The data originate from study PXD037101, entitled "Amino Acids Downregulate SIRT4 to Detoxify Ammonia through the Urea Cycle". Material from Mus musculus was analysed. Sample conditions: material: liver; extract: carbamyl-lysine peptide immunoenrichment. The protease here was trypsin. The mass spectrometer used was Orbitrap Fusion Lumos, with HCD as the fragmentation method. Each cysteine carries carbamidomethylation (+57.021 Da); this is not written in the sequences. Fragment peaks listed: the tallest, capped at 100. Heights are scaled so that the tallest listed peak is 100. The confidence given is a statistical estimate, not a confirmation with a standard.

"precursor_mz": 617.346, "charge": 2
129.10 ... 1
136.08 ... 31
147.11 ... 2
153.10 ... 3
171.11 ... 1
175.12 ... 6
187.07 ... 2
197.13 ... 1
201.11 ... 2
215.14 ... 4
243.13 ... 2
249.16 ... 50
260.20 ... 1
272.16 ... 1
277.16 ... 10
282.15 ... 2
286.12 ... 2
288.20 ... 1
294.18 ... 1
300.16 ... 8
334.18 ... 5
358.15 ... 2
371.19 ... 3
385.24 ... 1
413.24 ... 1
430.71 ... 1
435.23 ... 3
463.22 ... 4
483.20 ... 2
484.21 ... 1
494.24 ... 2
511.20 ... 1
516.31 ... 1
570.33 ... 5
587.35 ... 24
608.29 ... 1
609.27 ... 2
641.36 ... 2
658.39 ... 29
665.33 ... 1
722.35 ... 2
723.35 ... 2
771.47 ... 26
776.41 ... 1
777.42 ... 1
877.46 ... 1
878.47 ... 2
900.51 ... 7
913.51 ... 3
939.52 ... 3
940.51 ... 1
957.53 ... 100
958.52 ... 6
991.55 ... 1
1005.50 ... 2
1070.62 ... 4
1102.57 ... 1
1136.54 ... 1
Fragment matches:
- imm. Y, 136.08
- internal-IG, 171.11
- y1, 175.12
- internal-GE, 187.07
- internal-TL-18, 197.13
- internal-TL, 215.14
- internal-EI, 243.13
- a2, 249.16
- b2, 277.16
- internal-IGE-18, 282.15
- y2, 288.20
- y5^2, 294.18
- internal-IGE, 300.16
- b3, 334.18
- internal-GEIA, 371.19
- internal-IGEI, 413.24
- a4, 435.23
- b4, 463.22
- y5-17, 570.33
- y5, 587.35
- y6-17, 641.36
- y6, 658.39
- y7, 771.47
- y8, 900.51
- y9-18, 939.52
- y9-17, 940.51
- y9, 957.53
- y10, 1070.62
Potential peptides:
  YIGEIAPTTLR	99%
PTMs: none; Elemental formula: C56H92N14O17; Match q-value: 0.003; Organism: Mus musculus; Precursor neutral mass: 1232.677 Da; Residues whose order the peaks leave open: P7-T9